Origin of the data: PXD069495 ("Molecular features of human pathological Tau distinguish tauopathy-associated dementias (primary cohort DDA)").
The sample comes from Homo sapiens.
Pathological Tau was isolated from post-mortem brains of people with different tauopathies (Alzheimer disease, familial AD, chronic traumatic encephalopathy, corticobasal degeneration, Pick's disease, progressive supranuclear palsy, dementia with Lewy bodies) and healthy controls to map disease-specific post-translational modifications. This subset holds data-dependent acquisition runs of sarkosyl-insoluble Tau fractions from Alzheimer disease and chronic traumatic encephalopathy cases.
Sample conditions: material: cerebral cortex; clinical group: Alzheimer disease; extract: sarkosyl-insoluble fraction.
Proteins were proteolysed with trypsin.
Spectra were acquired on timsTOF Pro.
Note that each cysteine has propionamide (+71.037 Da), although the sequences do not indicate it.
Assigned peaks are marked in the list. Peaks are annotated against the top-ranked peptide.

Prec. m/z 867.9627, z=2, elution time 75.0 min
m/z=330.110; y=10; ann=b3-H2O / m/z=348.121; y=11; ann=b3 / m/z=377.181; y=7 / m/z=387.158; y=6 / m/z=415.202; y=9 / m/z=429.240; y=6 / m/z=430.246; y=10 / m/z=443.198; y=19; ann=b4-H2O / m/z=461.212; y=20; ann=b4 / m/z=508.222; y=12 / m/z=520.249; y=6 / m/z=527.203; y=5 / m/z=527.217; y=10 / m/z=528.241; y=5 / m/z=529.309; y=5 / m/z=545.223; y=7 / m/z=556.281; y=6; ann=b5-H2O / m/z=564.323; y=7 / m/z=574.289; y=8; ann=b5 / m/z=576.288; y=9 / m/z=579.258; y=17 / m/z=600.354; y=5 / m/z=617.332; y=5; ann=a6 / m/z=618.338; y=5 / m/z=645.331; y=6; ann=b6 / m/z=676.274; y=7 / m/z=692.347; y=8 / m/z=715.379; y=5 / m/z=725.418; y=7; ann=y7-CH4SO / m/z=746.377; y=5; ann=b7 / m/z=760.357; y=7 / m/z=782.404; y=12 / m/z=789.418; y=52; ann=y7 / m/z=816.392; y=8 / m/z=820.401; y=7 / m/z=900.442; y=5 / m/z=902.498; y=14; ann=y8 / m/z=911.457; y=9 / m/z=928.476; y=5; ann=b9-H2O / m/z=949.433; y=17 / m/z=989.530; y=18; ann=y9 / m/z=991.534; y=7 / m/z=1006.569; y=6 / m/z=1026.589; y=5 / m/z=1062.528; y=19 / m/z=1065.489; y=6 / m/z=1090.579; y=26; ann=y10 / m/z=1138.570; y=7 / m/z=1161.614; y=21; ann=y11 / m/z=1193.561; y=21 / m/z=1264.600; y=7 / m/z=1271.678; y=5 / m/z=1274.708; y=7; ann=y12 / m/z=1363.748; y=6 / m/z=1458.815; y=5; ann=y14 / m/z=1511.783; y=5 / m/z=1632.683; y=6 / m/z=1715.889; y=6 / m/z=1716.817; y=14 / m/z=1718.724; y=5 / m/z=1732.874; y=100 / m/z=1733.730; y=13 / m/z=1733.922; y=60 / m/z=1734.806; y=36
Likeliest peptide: EM(ox)ALLATSLPEGIM(ox)VK
Probability correct: 99%
Formula: C75H131N17O25S2 | Theoretical neutral mass: 1733.8943 Da | Error: +9.5 ppm | Backbone bonds with an ion: 8 of 15 | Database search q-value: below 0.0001 | Protein: (E3-independent) E2 ubiquitin-conjugating enzyme (UBE2O, Q9C0C9) | Protein positions: 961-976 | Organism: Homo sapiens